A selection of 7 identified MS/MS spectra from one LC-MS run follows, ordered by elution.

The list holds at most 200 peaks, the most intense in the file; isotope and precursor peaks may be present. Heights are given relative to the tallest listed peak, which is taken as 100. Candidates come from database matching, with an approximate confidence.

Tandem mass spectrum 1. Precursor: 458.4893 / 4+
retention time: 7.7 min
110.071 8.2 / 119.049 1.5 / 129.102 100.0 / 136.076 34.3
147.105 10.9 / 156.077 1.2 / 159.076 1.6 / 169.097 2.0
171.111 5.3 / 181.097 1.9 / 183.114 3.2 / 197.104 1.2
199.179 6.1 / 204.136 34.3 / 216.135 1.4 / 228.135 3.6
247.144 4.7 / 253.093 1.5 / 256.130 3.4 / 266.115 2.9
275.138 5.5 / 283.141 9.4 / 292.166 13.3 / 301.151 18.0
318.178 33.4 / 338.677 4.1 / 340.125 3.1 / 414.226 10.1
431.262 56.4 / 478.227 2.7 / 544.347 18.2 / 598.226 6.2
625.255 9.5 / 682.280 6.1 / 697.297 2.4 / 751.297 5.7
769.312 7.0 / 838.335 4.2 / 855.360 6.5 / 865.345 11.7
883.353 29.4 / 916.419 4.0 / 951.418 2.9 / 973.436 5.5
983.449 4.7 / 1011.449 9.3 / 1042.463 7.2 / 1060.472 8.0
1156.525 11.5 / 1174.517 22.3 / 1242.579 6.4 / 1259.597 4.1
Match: YKGEVSHDGSNLIINGK - 99%
Mods: none
Theoretical neutral mass: 1829.9272 Da
Error: +0.5 ppm
Backbone bonds with an ion: 10 of 16
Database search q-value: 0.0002
Residues whose order the peaks leave open: Y1-K2, G3-E4, V5-D8, G16-K17
Assignments: 110.071 [Imm-H], 129.102 [y1-H2O], 136.076 [Imm-Y], 204.136 [y2], 216.135 [y4 2+], 228.135 [internal NL], 253.093 [internal HD], 275.138 [b2-NH3], 292.166 [b2], 301.151 [y3-NH3], 318.178 [y3], 340.125 [internal SHD], 431.262 [y4], 478.227 [b4], 544.347 [y5], 916.419 [b8], 973.436 [b9], 1042.463 [b10-H2O], 1060.472 [b10], 1174.517 [b11]

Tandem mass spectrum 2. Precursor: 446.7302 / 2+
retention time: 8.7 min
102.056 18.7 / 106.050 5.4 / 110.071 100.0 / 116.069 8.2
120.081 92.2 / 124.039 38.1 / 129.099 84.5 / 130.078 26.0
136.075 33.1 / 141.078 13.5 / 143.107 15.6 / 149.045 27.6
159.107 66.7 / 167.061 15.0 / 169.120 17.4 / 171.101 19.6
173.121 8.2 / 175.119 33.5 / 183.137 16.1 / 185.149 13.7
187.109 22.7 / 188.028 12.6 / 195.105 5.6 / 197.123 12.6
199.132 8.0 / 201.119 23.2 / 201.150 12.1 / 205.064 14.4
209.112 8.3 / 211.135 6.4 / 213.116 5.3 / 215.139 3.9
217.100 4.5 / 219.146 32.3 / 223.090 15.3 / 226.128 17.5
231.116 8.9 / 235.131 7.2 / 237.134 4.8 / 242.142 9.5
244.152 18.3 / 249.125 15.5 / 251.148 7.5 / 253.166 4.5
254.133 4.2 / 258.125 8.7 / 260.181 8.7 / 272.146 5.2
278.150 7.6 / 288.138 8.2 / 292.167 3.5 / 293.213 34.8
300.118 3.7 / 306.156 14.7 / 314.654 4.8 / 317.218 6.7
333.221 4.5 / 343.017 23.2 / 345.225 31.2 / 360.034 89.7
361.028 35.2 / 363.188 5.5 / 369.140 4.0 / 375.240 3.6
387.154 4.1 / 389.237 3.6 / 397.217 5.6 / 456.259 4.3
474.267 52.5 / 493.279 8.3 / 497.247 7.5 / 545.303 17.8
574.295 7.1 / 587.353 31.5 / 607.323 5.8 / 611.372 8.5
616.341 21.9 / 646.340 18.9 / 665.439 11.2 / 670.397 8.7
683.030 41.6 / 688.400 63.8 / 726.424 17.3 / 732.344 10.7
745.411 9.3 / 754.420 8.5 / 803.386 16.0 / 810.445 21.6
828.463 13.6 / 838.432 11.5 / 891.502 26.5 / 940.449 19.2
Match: GM[Oxidation]TIEGLR - 90%
Mods: oxidation on M2
Theoretical neutral mass: 891.4484 Da
Error: -2.9 ppm
Backbone bonds with an ion: 5 of 7
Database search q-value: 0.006
Residues whose order the peaks leave open: G1-M2, G6-L7
Assignments: 102.056 [Imm-E], 175.119 [y1], 205.064 [b2], 345.225 [y3], 456.259 [y4-H2O], 474.267 [y4], 587.353 [y5], 688.400 [y6]

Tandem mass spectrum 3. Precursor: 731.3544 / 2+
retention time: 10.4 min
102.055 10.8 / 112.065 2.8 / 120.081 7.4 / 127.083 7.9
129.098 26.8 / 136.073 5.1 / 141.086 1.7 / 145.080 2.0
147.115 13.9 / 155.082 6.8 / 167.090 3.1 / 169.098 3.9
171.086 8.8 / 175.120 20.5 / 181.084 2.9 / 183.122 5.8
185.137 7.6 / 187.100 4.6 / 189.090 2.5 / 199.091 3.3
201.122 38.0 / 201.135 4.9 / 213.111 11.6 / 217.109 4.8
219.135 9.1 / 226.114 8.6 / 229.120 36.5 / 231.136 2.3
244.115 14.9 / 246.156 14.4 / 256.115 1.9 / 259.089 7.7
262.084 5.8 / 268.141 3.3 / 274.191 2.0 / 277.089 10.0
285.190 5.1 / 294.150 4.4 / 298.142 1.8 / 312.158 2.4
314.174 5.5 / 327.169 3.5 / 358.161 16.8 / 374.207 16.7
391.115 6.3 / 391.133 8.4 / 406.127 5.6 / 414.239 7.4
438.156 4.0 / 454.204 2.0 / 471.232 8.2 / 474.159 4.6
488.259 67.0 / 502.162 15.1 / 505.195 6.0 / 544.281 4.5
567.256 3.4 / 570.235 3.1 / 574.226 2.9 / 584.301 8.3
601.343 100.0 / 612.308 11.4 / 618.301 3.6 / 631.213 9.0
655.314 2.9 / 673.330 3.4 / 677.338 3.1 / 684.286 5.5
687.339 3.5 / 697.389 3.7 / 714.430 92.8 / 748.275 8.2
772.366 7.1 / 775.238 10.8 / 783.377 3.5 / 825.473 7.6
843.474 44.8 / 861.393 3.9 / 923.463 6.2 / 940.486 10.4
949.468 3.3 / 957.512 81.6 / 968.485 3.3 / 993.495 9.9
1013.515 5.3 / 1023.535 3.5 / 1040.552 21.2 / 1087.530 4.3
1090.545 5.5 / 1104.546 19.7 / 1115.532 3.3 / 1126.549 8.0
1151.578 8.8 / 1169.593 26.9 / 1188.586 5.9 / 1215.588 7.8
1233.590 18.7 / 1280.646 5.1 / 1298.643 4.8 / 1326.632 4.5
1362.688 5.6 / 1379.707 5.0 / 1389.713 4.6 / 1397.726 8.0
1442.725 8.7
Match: VEEM[Oxidation]NEIINQAR - 99%
Mods: oxidation on M4
Theoretical neutral mass: 1460.6929 Da
Error: +0.9 ppm
Backbone bonds with an ion: 9 of 11
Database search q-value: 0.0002
Residues whose order the peaks leave open: V1-E2, N9-Q10
Assignments: 102.055 [Imm-E], 175.120 [y1], 201.122 [a2], 229.120 [b2], 246.156 [y2], 262.084 [internal M[Oxidation]N], 358.161 [b3], 406.127 [internal EEM[Oxidation]], 471.232 [y4-NH3], 488.259 [y4], 505.195 [b4], 601.343 [y5], 684.286 [b6-CH4SO], 714.430 [y6], 748.275 [b6], 843.474 [y7], 940.486 [y8-NH3], 957.512 [y8], 1040.552 [y9-CH4SO], 1087.530 [y9-NH3], 1104.546 [y9], 1169.593 [y10-CH4SO], 1215.588 [y10-H2O], 1233.590 [y10], 1298.643 [y11-CH4SO]

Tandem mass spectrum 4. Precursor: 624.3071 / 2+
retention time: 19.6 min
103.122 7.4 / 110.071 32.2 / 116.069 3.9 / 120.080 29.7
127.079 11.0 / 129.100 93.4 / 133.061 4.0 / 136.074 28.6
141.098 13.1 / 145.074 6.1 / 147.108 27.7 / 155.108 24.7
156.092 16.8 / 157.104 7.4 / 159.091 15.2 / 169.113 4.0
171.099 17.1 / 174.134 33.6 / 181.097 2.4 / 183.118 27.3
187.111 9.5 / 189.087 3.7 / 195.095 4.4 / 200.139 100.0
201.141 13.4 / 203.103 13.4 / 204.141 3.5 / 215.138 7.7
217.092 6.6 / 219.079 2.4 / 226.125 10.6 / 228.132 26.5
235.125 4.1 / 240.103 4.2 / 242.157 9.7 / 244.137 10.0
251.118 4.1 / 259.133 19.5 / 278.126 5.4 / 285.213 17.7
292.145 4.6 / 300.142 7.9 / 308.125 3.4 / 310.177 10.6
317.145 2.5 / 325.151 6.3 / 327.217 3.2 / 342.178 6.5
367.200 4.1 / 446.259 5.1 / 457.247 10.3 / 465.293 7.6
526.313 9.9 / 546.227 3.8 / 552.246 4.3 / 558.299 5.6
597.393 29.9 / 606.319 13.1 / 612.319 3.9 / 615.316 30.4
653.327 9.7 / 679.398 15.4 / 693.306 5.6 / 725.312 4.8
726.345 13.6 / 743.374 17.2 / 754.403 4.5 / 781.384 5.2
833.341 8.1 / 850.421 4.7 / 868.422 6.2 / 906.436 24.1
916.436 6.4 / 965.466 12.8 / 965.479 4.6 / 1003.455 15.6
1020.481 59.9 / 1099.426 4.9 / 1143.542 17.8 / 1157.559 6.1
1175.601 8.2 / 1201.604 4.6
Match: NINYQGTFYK - 99%
Mods: none
Theoretical neutral mass: 1246.5982 Da
Error: +1.1 ppm
Backbone bonds with an ion: 7 of 9
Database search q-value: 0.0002
Residues whose order the peaks leave open: N1-I2, Y9-K10
Assignments: 120.080 [Imm-F], 136.074 [Imm-Y], 200.139 [a2], 201.141 [a2 13C], 228.132 [b2], 310.177 [y2], 325.151 [b3-NH3], 342.178 [b3], 457.247 [y3], 558.299 [y4], 615.316 [y5], 726.345 [y6-NH3], 743.374 [y6], 906.436 [y7], 1003.455 [y8-NH3], 1020.481 [y8]

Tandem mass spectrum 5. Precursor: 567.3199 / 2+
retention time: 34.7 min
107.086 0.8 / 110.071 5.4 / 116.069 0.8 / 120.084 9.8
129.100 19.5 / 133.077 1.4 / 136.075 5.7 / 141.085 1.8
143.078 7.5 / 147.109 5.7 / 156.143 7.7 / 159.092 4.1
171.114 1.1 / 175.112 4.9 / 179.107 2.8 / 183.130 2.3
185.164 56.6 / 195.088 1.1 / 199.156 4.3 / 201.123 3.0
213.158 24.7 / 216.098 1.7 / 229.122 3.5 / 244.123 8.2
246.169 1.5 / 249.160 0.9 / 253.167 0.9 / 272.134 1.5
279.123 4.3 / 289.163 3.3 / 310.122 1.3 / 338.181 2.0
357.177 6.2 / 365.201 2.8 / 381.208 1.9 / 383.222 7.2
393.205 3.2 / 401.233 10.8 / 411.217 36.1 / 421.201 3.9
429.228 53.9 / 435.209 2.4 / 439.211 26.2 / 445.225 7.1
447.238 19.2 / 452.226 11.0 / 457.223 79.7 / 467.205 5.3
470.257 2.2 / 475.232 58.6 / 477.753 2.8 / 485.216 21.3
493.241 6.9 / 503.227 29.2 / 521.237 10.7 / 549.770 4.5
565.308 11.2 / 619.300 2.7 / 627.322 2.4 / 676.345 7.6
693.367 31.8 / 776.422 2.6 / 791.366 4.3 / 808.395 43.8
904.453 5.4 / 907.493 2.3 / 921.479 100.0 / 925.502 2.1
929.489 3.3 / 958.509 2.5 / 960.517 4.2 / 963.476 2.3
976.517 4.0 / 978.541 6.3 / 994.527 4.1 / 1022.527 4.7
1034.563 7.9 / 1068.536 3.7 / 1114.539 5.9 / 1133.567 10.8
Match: VILDQLYNR - 99%
Mods: none
Theoretical neutral mass: 1132.6241 Da
Error: +1.0 ppm
Backbone bonds with an ion: 7 of 8
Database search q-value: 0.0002
Residues whose order the peaks leave open: N8-R9
Assignments: 136.075 [Imm-Y], 185.164 [a2], 213.158 [b2], 272.134 [y2-NH3], 289.163 [y2], 357.177 [internal LDQ], 452.226 [y3], 470.257 [internal ILDQ], 565.308 [y4], 676.345 [y5-NH3], 693.367 [y5], 791.366 [y6-NH3], 808.395 [y6], 904.453 [y7-NH3], 921.479 [y7], 1034.563 [y8]

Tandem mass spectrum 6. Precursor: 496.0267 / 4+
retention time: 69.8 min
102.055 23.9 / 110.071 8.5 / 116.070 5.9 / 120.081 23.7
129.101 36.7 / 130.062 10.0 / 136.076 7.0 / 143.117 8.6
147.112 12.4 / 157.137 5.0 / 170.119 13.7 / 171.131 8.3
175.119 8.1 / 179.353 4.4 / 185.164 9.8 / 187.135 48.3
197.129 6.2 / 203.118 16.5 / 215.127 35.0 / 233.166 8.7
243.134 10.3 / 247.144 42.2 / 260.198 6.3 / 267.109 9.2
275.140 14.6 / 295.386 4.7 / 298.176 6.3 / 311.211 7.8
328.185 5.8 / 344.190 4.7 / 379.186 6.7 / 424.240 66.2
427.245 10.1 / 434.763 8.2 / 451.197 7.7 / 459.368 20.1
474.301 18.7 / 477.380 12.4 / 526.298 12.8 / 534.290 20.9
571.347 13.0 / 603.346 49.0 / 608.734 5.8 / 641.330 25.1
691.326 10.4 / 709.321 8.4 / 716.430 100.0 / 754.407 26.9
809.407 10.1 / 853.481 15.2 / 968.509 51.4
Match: SKLELETLVDVIDHELK - 99%
Mods: none
Theoretical neutral mass: 1980.0779 Da
Error: -0.1 ppm
Backbone bonds with an ion: 9 of 16
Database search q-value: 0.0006
Residues whose order the peaks leave open: S1-L5, E6-L8, H14-E15
Assignments: 102.055 [Imm-E], 110.071 [Imm-H], 129.101 [y1-H2O], 147.112 [y1], 260.198 [y2], 311.211 [b3-H2O], 328.185 [internal LVD], 427.245 [y7 2+], 526.298 [y4], 534.290 [y9 2+], 571.347 [b5], 641.330 [y5], 754.407 [y6], 853.481 [y7], 968.509 [y8]

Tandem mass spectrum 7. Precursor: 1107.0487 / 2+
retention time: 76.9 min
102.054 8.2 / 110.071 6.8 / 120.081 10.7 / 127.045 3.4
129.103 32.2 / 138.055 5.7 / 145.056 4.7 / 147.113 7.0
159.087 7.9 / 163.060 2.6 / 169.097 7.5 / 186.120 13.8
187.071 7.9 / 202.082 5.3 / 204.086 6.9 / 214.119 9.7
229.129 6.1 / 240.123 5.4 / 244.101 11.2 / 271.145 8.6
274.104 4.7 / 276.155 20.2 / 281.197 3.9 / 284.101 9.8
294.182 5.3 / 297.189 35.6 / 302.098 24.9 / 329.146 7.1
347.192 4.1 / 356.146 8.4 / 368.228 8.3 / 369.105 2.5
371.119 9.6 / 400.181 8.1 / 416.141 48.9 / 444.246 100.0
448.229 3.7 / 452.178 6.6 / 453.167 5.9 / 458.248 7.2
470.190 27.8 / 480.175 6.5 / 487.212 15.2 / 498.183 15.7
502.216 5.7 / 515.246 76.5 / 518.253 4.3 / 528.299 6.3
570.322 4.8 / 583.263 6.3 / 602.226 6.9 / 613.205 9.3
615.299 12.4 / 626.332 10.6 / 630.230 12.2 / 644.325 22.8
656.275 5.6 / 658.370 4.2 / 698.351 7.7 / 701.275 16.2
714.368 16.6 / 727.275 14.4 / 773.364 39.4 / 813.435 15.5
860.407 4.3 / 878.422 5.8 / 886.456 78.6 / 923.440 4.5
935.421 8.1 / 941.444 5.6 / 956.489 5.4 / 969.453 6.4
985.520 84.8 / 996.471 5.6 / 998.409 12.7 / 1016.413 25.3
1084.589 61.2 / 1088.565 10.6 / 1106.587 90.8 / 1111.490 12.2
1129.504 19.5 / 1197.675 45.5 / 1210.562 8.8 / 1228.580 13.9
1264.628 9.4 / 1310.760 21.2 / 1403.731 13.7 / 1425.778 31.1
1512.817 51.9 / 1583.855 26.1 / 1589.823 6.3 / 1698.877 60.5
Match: DGENVDASDLLVVLEEAPAKE - 99%
Mods: none
Theoretical neutral mass: 2212.0747 Da
Error: +3.7 ppm
Backbone bonds with an ion: 16 of 20
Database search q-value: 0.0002
Residues whose order the peaks leave open: D1-E3, E16-A17, K20-E21
Assignments: 102.054 [Imm-E], 169.097 [internal AP], 187.071 [internal GE], 214.119 [internal NV], 274.104 [a3], 276.155 [y2], 302.098 [b3], 329.146 [internal NVD], 347.192 [y3], 368.228 [internal APAK], 400.181 [internal GENV], 416.141 [b4], 444.246 [y4], 498.183 [b5-NH3], 613.205 [b6-NH3], 630.230 [b6], 644.325 [y6], 701.275 [b7], 773.364 [y7], 886.456 [y8], 956.489 [y18 2+], 985.520 [y9], 998.409 [b10-H2O], 1016.413 [b10], 1084.589 [y10], 1111.490 [b11-H2O], 1129.504 [b11], 1197.675 [y11], 1210.562 [b12-H2O], 1228.580 [b12], 1310.760 [y12], 1425.778 [y13], 1512.817 [y14], 1583.855 [y15], 1698.877 [y16]

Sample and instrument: Digestion protease: trypsin.